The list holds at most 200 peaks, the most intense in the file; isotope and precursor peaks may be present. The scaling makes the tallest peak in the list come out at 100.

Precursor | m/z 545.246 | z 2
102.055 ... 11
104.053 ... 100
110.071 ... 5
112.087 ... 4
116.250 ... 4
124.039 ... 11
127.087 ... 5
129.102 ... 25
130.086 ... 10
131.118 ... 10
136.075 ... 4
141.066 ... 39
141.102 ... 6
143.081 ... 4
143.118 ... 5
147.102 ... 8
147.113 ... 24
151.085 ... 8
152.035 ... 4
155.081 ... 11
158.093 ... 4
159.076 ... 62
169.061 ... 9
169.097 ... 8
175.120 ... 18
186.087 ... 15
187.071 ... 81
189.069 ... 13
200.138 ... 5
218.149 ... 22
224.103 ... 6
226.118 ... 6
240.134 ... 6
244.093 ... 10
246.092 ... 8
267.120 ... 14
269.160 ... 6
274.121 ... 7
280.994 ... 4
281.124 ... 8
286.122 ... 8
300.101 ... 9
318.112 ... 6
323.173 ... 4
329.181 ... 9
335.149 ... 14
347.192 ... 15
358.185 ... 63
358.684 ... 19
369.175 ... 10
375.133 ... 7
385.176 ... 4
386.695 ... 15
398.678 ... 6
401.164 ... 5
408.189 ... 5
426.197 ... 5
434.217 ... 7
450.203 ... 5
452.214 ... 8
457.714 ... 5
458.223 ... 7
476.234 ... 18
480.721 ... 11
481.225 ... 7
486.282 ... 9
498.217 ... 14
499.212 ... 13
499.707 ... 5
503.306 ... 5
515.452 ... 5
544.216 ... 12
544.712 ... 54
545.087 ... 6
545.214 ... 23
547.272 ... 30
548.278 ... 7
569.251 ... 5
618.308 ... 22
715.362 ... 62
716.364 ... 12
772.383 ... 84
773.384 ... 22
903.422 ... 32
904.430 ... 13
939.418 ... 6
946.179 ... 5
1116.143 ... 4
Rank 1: GQ[Deamidated]MGPAAEEAK
Reliability: secure
Formula: C44H72N12O18S
Theoretical neutral mass: 1088.4808 Da
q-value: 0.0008
Precursor neutral mass: 1088.477 Da
Assignments:
- 147.113: y1 +K
- 218.149: y2 +A
- 347.192: y3 +E
- 476.234: y4 +E
- 547.272: y5 +A
- 618.308: y6 +A
- 715.362: y7 +P
- 358.185: y7 2+
- 772.383: y8 +G
- 386.695: y8 2+
- 903.422: y9 +M
- 452.214: y9 2+
- 187.071: b2 +GQ[Deamidated]
- 318.112: b3 +M
- 375.133: b4 +G
- 129.102: y1-H2O
- 130.086: y1-NH3
- 200.138: y2-H2O
- 329.181: y3-H2O
- 458.223: y4-H2O
- 169.061: b2-H2O
- 300.101: b3-H2O
- 159.076: a2
- 127.087: int. GP-CO
- 141.102: int. PA-CO
- 143.081: int. AA
- 155.081: int. GP
- 169.097: int. PA
- 189.069: int. MG
- 226.118: int. GPA
- 240.134: int. PAA
- 286.122: int. MGP
- 369.175: int. PAAE
- 401.164: int. AAEE
- 498.217: int. PAAEE
- 102.055: imm E
- 104.053: imm M
- 358.684: y7 2+ 13C
- 548.278: y5 13C
- 716.364: y7 13C
- 773.384: y8 13C
- 904.430: y9 13C

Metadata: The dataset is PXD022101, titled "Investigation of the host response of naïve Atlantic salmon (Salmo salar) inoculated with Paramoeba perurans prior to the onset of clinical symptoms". In terms of species, the sample is from Salmo salar. Experimental condition: material: blood serum. Proteins were cut into peptides with trypsin. These are HCD spectra acquired on Q Exactive.